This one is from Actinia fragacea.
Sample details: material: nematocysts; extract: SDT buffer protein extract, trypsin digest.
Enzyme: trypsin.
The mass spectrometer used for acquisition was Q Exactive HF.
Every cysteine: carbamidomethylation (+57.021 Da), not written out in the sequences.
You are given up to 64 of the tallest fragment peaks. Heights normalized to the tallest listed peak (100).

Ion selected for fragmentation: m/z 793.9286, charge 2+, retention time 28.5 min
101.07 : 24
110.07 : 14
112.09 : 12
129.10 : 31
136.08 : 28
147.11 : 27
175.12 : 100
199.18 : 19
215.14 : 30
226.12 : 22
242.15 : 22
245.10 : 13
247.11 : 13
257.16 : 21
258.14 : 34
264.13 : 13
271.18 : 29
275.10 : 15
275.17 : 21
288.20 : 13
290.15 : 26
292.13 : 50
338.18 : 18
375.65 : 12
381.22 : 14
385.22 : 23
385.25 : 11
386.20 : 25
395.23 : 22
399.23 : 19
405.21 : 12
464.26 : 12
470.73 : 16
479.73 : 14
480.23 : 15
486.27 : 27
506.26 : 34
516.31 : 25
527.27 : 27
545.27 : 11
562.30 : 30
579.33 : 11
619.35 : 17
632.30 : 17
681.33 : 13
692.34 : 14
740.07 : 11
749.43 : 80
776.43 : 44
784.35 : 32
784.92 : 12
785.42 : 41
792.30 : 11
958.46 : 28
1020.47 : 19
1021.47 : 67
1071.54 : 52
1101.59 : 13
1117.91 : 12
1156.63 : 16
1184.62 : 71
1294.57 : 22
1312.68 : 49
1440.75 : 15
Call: RLTDEQNTLLQQK (prob. 99%)
Formula: C66H115N21O24
Calculated mass: 1585.8424 Da
Precursor mass error: +0.2 ppm
Intensity explained: 40%
Bond coverage: 6 of 12
Measured neutral mass: 1585.843 Da
Peaks accounted for: {"immonium Q": 101.07, "immonium R-NH3": 112.09, "y1-H2O": 129.10, "y1": 147.11, "y2-H2O": 257.16, "y2-NH3": 258.14, "y2": 275.17, "y3-H2O": 385.22, "y3-NH3": 386.20, "b8-H2O 2+": 470.73, "b8 2+": 479.73, "b8 2+ isotope": 480.23, "b4": 486.27, "y4": 516.31, "b9-H2O 2+": 527.27, "prec-H2O 2+": 784.92, "prec-NH3 2+": 785.42, "b8": 958.46, "b9": 1071.54, "y9": 1101.59, "a10": 1156.63, "b10": 1184.62, "b11": 1312.68, "b12": 1440.75}